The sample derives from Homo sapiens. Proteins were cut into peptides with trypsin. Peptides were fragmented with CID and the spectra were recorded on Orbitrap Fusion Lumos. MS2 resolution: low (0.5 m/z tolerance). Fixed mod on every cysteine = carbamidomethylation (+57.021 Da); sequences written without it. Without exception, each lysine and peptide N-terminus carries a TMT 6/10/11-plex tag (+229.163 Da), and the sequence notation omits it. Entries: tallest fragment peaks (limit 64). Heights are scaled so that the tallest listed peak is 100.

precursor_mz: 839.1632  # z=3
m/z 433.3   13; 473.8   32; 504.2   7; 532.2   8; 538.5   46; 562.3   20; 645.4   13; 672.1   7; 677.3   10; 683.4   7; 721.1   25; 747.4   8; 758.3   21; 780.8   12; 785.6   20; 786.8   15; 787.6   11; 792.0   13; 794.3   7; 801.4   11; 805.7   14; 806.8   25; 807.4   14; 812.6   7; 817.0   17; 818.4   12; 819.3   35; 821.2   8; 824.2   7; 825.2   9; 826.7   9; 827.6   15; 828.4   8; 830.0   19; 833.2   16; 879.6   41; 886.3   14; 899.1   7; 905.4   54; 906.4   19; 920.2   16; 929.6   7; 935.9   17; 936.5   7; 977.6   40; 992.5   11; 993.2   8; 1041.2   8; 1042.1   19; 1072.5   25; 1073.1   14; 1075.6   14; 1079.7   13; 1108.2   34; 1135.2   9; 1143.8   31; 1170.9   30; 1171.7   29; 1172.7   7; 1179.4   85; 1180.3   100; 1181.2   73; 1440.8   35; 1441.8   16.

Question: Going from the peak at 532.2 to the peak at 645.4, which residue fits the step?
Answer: Difference 113.2, in line with leucine or isoleucine (L/I) (residue mass 113.1).

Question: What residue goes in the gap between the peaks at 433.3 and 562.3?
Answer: The gap amounts to 129.0; the matching residue is glutamate (E) at residue mass 129.0.

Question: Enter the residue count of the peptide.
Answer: 16 residues.

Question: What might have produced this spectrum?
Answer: AACLLPKLDELRDEGK
Conf.: 0.99

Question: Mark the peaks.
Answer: [(433.3, "y2"), (562.3, "y3"), (677.3, "y4"), (473.8, "y6++"), (1075.6, "y7"), (538.5, "y7++"), (879.6, "y11++"), (935.9, "y12++"), (992.5, "y13++"), (1072.5, "y14++"), (1108.2, "y15++"), (532.2, "b3"), (645.4, "b4"), (758.3, "b5"), (1440.8, "b9"), (721.1, "b9++"), (785.6, "b10++"), (920.2, "b12++"), (977.6, "b13++"), (1042.1, "b14++"), (929.6, "y6-NH3"), (504.2, "a3"), (1441.8, "b9 13C")]

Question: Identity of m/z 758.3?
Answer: The peak at m/z 758.3 is the ion b5, which here means the first 5 residues (AACLL), charge 1+.

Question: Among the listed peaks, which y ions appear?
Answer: y2, y3, y4, y6, y7, y11, y12, y13, y14 and y15.

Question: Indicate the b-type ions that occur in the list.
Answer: b3, b4, b5, b9, b10, b12, b13 and b14.